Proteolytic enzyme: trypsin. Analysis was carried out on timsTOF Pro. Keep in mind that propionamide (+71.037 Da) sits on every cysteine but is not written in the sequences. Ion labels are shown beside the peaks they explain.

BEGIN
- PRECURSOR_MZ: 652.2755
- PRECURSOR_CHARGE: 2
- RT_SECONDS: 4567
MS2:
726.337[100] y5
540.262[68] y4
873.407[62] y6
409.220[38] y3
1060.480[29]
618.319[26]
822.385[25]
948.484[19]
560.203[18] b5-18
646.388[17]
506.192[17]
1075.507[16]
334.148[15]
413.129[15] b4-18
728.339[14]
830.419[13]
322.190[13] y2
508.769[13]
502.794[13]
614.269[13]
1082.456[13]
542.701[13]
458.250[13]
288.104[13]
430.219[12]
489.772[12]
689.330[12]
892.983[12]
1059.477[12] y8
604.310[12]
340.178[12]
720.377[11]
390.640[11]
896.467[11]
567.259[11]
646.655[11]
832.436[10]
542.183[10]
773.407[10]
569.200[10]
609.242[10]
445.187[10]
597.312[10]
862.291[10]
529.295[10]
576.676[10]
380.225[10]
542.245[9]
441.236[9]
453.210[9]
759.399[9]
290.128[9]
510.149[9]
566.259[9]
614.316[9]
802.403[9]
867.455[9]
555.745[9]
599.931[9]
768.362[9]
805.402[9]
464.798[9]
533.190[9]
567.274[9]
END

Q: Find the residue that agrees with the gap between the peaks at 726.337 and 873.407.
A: It works out to 147.070, which fits phenylalanine (F) (residue mass 147.068).

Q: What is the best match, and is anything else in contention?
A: EDGEFWMSFR
Est. probability: 99%

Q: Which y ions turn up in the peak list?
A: y2, y3, y4, y5, y6 and y8.